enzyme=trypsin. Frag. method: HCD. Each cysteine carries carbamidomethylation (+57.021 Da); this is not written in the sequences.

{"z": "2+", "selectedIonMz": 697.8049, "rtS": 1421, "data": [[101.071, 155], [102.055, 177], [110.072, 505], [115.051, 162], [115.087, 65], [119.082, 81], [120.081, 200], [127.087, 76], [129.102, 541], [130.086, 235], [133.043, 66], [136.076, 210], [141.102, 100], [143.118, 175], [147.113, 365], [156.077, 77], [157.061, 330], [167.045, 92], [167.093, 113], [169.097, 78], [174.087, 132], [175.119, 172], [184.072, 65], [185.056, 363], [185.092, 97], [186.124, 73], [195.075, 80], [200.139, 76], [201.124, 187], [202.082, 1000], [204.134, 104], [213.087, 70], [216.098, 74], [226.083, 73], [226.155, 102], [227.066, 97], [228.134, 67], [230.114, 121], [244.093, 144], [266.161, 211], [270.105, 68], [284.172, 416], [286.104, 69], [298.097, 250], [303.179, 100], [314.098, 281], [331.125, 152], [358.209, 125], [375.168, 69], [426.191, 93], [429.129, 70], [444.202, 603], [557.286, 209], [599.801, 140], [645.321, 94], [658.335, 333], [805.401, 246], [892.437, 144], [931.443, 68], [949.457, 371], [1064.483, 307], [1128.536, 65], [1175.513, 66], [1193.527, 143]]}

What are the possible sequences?
SNEDGSFTICHK (0.99)

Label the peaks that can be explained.
202.082 b2, 444.202 y3, 129.102 y1-H2O, 110.072 H immonium, 284.172 y2, 949.457 y8, 147.113 y1, 185.056 b2-NH3, 658.335 y5, 1064.483 y9, 314.098 b3-NH3, 298.097 internal CH, 805.401 y6, 130.086 y1-NH3, 266.161 y2-H2O, 557.286 y4, 120.081 F immonium, 102.055 E immonium, 331.125 b3, 244.093 internal NE, 892.437 y7, 1193.527 y10, 174.087 a2, 426.191 y3-H2O, 216.098 internal NE-CO, 226.083 internal NE-H2O, 429.129 b4-NH3, 375.168 internal TIC, 931.443 y8-H2O, 1175.513 y10-H2O, 133.043 C(cam) immonium, 184.072 b2-H2O

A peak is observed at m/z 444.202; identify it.
m/z 444.202 = y3; the last 3 residues (CHK), charge 1+.

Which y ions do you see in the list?
y1, y2, y3, y4, y5, y6, y7, y8, y9 and y10.